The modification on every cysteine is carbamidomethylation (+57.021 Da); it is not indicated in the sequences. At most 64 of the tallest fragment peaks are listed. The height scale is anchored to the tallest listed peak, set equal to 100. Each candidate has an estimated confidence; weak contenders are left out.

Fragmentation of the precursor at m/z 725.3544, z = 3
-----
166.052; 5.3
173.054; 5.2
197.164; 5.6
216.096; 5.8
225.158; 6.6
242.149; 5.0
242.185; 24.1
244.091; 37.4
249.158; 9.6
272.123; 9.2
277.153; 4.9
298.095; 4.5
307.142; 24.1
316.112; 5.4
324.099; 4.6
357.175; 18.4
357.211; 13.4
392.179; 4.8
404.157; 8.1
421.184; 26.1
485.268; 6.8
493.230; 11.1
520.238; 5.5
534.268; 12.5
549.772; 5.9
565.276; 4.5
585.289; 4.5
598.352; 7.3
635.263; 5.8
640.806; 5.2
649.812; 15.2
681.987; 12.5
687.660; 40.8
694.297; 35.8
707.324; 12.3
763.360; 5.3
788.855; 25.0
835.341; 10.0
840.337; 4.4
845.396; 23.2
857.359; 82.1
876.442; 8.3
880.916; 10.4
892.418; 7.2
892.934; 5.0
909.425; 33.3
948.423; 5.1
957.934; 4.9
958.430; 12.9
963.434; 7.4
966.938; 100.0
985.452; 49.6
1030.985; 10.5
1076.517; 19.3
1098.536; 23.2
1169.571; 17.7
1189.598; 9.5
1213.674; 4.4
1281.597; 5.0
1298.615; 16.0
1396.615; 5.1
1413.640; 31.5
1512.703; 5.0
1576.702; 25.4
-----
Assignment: LKDGALYDEALKYCINCK
Confidence: 99%
Alternative assignments: none in contention
Monoisotopic mass: 2173.0548 Da
Backbone bonds with an ion: 16 of 17
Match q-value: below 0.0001
Neutral mass: 2173.041 Da
Ion assignments:
-----
166.052; 5.3 <unassigned>
173.054; 5.2 <int. DG>
197.164; 5.6 <unassigned>
216.096; 5.8 <unassigned>
225.158; 6.6 <b2-NH3>
242.149; 5.0 <int. GAL>
242.185; 24.1 <b2>
244.091; 37.4 <int. DGA>
249.158; 9.6 <int. LY-CO>
272.123; 9.2 <unassigned>
277.153; 4.9 <int. LY>
298.095; 4.5 <unassigned>
307.142; 24.1 <y2>
316.112; 5.4 <int. DEA>
324.099; 4.6 <int. YC>
357.175; 18.4 <int. DGAL>
357.211; 13.4 <b3>
392.179; 4.8 <int. LYD>
404.157; 8.1 <y3-NH3>
421.184; 26.1 <y3>
485.268; 6.8 <b5>
493.230; 11.1 <y7 2+>
520.238; 5.5 <unassigned>
534.268; 12.5 <y4>
549.772; 5.9 <y8 2+>
565.276; 4.5 <int. LKYC>
585.289; 4.5 <y9 2+>
598.352; 7.3 <b6>
635.263; 5.8 <unassigned>
640.806; 5.2 <y10-H2O 2+>
649.812; 15.2 <y10 2+>
681.987; 12.5 <unassigned>
687.660; 40.8 <y17 3+>
694.297; 35.8 <y5>
707.324; 12.3 <y11 2+>
763.360; 5.3 <unassigned>
788.855; 25.0 <y12 2+>
835.341; 10.0 <unassigned>
840.337; 4.4 <y6-NH3>
845.396; 23.2 <y13 2+>
857.359; 82.1 <y6>
876.442; 8.3 <b8>
880.916; 10.4 <y14 2+>
892.418; 7.2 <unassigned>
892.934; 5.0 <unassigned>
909.425; 33.3 <y15 2+>
948.423; 5.1 <unassigned>
957.934; 4.9 <y16-H2O 2+>
958.430; 12.9 <y16-NH3 2+>
963.434; 7.4 <unassigned>
966.938; 100.0 <y16 2+>
985.452; 49.6 <y7>
1030.985; 10.5 <y17 2+>
1076.517; 19.3 <b10>
1098.536; 23.2 <y8>
1169.571; 17.7 <y9>
1189.598; 9.5 <b11>
1213.674; 4.4 <unassigned>
1281.597; 5.0 <y10-NH3>
1298.615; 16.0 <y10>
1396.615; 5.1 <y11-NH3>
1413.640; 31.5 <y11>
1512.703; 5.0 <unassigned>
1576.702; 25.4 <y12>
-----

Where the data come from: The digest was prepared with trypsin. The measurements used Orbitrap Fusion Lumos as the mass spectrometer and HCD for fragmentation.